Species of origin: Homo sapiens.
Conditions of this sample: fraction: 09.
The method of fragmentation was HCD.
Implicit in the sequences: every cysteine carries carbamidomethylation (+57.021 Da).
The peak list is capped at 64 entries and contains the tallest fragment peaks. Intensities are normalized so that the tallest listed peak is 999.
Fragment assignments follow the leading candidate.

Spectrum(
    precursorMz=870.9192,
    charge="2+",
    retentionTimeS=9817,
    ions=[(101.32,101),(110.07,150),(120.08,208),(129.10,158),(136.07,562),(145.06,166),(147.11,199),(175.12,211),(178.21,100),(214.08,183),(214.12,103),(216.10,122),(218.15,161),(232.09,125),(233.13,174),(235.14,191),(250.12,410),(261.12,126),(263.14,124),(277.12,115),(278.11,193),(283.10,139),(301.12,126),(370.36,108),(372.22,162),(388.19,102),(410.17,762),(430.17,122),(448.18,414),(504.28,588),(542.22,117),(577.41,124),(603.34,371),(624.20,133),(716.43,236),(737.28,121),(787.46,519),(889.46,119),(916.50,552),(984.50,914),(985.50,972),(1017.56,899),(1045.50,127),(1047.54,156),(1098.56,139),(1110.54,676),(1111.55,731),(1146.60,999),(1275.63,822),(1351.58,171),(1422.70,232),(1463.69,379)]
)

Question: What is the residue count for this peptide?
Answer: 17 residues in total.

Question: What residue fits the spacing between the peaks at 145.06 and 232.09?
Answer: The spacing of 87.03 matches serine (S), whose residue mass is 87.03.

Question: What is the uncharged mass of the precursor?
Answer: That works out to 1739.824 Da: (m/z − 1.00728) × 2.

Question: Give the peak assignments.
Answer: y11 at 1146.60 | y10 at 1017.56 | y12 at 1275.63 | y5 at 504.28 | y9 at 916.50 | y8 at 787.46 | b5-H2O at 448.18 | y6 at 603.34 | y7 at 716.43 | y13 at 1422.70 | imm F at 120.08 | y1 at 147.11 | b3-H2O at 214.08 | b13 at 1351.58 | b2 at 145.06 | y4-H2O at 372.22 | y2 at 218.15 | y1-H2O at 129.10 | b4-H2O at 301.12 | b3 at 232.09 | internal NT at 216.10 | internal FE at 277.12 | internal VN at 214.12

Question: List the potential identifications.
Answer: SGSSFEETEALVNTAAK
Certainty: very strong

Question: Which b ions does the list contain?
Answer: b2, b3 and b13.

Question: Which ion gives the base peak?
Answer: That peak, m/z 1146.60, is y11: the last 11 residues (ETEALVNTAAK), charge 1+.

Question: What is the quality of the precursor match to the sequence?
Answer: m/z calculated: 870.9180. Resulting error: +1.4 ppm.

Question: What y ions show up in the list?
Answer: y1, y2, y5, y6, y7, y8, y9, y10, y11, y12 and y13.